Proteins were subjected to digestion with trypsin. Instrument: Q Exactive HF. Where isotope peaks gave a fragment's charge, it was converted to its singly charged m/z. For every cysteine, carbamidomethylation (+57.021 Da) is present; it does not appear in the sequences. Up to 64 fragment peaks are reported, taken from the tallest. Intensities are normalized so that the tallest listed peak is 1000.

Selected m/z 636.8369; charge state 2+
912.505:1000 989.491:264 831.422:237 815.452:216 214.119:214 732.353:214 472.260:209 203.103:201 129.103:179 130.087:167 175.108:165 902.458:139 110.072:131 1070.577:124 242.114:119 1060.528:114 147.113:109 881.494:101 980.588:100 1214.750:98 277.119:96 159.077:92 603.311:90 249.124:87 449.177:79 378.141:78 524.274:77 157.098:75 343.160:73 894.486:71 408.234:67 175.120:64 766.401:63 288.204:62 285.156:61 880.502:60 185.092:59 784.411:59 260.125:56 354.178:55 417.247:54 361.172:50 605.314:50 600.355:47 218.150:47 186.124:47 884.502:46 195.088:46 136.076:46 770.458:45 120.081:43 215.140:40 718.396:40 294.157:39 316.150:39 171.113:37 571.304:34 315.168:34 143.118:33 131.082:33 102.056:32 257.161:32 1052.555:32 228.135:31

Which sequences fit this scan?
TTGTPPLTDLEK (confidence 0.99)

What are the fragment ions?
147.11: y1, 605.31: y5, 718.40: y6, 815.45: y7, 408.23: y7 2+, 912.51: y8, 1070.58: y10, 203.10: b2, 260.13: b3, 361.17: b4, 129.10: y1-H2O, 130.09: y1-NH3, 894.49: y8-H2O, 1052.56: y10-H2O, 185.09: b2-H2O, 242.11: b3-H2O, 343.16: b4-H2O, 175.11: a2, 524.27: int(PPLTD), 102.06: imm. E